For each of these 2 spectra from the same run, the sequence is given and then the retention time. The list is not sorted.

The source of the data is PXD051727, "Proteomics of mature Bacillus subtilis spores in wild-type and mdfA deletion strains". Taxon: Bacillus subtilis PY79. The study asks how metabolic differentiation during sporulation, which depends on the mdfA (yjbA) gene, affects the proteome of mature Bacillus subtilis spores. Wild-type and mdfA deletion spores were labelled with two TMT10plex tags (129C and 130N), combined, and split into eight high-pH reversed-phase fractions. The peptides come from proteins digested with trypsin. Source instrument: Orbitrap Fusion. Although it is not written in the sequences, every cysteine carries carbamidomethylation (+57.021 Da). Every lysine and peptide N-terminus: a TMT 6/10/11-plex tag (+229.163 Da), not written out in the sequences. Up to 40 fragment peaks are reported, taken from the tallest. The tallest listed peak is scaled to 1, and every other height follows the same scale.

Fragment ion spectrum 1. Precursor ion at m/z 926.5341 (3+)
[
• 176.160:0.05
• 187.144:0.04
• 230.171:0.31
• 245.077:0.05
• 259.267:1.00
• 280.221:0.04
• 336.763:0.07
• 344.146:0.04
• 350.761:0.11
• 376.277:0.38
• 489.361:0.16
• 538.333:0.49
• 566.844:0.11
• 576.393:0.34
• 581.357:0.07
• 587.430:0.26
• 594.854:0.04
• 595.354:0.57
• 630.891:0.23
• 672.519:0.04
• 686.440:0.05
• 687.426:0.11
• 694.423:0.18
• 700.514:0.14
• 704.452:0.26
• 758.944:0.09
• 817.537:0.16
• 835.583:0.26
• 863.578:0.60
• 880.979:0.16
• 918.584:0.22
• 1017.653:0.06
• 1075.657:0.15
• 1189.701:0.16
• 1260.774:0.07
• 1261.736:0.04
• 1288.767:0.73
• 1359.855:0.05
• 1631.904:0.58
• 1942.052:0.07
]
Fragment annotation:
- y1, 376.277
- y2, 489.361
- y3, 576.393
- y4, 704.452
- y5, 817.537
- y6, 918.584
- y7, 1017.653
- b1, 587.430
- b2, 700.514
- b2++, 350.761
- b3, 863.578
- b5, 1075.657
- b5++, 538.333
- b6++, 566.844
- b7, 1189.701
- b7++, 595.354
- b8, 1288.767
- b9++, 694.423
- b10++, 758.944
- b11, 1631.904
- b12++, 880.979
- y4-H2O, 686.440
- y4-NH3, 687.426
- a2, 672.519
- a3, 835.583
- a8, 1260.774
- internal ED, 245.077
- internal VED, 344.146
- tag ion, 230.171
What it could be:
1) KLYPN(+0.98)GGVVEDEVTLQSIK - firm, 98%
Elution time: 74.4 minutes

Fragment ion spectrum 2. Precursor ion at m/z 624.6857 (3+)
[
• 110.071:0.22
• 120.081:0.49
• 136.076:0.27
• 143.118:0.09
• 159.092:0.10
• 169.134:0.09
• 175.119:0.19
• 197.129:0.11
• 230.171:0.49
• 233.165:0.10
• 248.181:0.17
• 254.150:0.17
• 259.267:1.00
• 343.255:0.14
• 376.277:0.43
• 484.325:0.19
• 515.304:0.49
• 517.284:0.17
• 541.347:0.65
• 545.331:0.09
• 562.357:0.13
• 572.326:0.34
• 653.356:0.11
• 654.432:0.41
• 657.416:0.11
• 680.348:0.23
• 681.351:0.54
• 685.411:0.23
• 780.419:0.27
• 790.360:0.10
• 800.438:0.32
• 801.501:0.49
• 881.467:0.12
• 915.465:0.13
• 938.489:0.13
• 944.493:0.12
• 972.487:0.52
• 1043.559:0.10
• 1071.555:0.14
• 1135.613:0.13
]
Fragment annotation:
- y1, 175.119
- y4, 484.325
- y5, 541.347
- y6, 654.432
- y7, 801.501
- b1, 343.255
- b3, 515.304
- b4, 572.326
- b5, 685.411
- b6, 800.438
- b7, 915.465
- b8, 972.487
- b9, 1071.555
- a5, 657.416
- a8, 944.493
- a9, 1043.559
- internal PV-CO, 169.134
- internal PV, 197.129
- internal GPV, 254.150
- immonium F, 120.081
- tag ion, 230.171
What it could be:
1) IGN(+0.98)GLDDGVFLGPVIR - firm, 98%
Elution time: 88.2 minutes